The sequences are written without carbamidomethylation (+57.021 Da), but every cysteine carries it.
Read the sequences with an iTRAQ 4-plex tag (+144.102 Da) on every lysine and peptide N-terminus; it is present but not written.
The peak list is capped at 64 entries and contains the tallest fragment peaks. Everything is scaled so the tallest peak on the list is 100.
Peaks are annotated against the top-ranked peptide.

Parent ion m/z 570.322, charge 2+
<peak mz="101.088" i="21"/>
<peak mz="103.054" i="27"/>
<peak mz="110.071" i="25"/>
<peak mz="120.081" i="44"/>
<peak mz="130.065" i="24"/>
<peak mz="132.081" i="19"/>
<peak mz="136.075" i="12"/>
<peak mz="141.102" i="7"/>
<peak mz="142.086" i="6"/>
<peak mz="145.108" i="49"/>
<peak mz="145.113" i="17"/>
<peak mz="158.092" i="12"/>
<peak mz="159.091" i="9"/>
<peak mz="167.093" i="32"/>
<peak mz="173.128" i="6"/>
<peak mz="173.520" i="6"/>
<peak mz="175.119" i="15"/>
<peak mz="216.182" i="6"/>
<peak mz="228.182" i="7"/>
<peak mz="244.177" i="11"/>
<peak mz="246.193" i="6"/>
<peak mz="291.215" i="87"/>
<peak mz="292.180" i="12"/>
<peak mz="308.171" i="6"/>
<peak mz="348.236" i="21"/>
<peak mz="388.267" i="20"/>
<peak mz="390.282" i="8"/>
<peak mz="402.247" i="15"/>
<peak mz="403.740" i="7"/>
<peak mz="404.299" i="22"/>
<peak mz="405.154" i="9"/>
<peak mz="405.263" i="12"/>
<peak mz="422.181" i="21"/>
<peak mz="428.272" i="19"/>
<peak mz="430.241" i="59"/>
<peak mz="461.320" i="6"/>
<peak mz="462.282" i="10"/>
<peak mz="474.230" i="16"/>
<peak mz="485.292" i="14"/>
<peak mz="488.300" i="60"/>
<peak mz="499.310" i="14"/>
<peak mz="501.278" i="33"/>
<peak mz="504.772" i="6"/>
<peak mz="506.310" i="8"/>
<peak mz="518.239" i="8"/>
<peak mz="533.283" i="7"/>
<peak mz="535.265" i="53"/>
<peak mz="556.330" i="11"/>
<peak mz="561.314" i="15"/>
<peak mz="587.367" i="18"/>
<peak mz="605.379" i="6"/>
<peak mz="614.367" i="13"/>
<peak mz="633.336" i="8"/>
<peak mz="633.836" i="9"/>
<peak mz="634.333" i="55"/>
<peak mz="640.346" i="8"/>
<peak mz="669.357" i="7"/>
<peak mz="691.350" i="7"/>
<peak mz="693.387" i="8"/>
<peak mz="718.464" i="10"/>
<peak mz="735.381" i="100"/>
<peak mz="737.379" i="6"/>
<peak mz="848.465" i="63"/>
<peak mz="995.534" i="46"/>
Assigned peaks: y1 +R at 175.119, y3 +CS at 422.181, y4 +L at 535.265, y5 +V at 634.333, y6 +T at 735.381, y7 +L at 848.465, b1 +F at 292.180, b2 +L at 405.263, b3 +T at 506.310, b4 +V at 605.379, b5 +L at 718.464, y1-NH3 at 158.092, y3-NH3 at 405.154, y4-NH3 at 518.239, b3-H2O at 488.300, b4-H2O at 587.367, parent-H2O++ at 561.314, imm F at 120.081, cleaved tag at 145.108
Assignment: FLTVLCSR (secure)
Modifications: only the fixed ones | Elemental formula: C48[13C]3H86N13[15N]O13S | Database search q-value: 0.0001 | From protein: Annexin A4 (ANXA4, P09525) | Protein positions: 193-200 | Species: Homo sapiens | Order not fixed by the main ion series: C6-S7

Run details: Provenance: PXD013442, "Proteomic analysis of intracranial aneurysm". Organism: Homo sapiens. The sample: material: brain vessel tissue; groups in itraq mix: control and three intracranial aneurysm subgroups (pooled). Proteolytic enzyme: trypsin. Acquisition: HCD on LTQ Orbitrap.